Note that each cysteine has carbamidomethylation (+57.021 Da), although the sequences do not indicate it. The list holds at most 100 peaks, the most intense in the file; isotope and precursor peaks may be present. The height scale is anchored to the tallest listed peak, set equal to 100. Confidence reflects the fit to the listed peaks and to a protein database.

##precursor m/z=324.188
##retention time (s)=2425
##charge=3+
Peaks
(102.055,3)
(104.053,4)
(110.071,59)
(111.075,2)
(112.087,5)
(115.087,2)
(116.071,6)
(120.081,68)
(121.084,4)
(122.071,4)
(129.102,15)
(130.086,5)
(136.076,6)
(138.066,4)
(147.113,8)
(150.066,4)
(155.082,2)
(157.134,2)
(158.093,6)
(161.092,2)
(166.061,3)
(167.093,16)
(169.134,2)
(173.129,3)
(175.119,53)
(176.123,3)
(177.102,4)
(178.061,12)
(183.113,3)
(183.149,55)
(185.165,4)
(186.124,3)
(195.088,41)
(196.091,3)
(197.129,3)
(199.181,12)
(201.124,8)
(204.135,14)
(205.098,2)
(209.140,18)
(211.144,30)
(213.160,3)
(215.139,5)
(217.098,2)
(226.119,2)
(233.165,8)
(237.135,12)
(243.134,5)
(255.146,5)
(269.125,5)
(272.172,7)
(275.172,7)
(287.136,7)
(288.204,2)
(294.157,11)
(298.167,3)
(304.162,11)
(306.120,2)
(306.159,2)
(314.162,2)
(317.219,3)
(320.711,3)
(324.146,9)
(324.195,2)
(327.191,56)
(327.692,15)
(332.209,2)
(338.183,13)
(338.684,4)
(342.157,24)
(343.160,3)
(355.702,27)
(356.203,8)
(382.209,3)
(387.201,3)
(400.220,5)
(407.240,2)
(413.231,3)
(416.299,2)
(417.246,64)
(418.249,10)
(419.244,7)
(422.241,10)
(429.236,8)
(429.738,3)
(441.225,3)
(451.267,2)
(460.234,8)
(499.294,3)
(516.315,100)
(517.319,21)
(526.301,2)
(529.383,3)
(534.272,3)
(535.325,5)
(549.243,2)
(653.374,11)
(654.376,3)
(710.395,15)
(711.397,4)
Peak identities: y_1 +R 175.12 | y_2 +E 304.16 | y_3 +L 417.25 | y_4 +V 516.32 | y_5 +H 653.37 | y_5++ 327.19 | y_6 +G 710.40 | y_6++ 355.70 | y_7++ +F 429.24 | y_1-NH3 158.09 | y_2-NH3 287.14 | y_3-NH3 400.22 | y_4-NH3 499.29 | a_2 233.17 | internal GH-CO 167.09 | internal FG-CO 177.10 | internal VL-CO 185.17 | internal GH 195.09 | internal FG 205.10 | internal HV-CO 209.14 | internal VL 213.16 | internal LE-CO 215.14 | internal HV 237.14 | internal LE 243.13 | internal GHV 294.16 | internal FGH 342.16 | internal GHVL 407.24 | internal FGHV 441.23 | immonium E 102.06 | immonium H 110.07 | immonium R-NH3 112.09 | immonium F 120.08 | immonium H 13C 111.08 | immonium F 13C 121.08 | y_1 13C 176.12 | internal GH 13C 196.09 | y_5++ 13C 327.69 | internal FGH 13C 343.16 | y_6++ 13C 356.20 | y_3 13C 418.25 | y_7++ 13C 429.74 | y_4 13C 517.32 | y_5 13C 654.38 | y_6 13C 711.40
Candidate: LFGHVLER 0.99
Elemental formula: C45H71N13O11 | Monoisotopic mass: 969.5396 Da | Backbone bonds with an ion: 7 of 7 | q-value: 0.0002

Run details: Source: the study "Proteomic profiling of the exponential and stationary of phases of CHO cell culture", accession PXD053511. The sample analysed here came from Cricetulus griseus. Sample conditions: strain: CHO-K1GS (non-antibody producing); material: cell pellet; medium: CD FortiCHO with 4 mM L-glutamine; treatment: cycloheximide before harvest; dose: 100 µg/ml for 5 min; time: 96 h (exponential phase). Protease for the digest: trypsin. Instrument: Orbitrap Eclipse, HCD.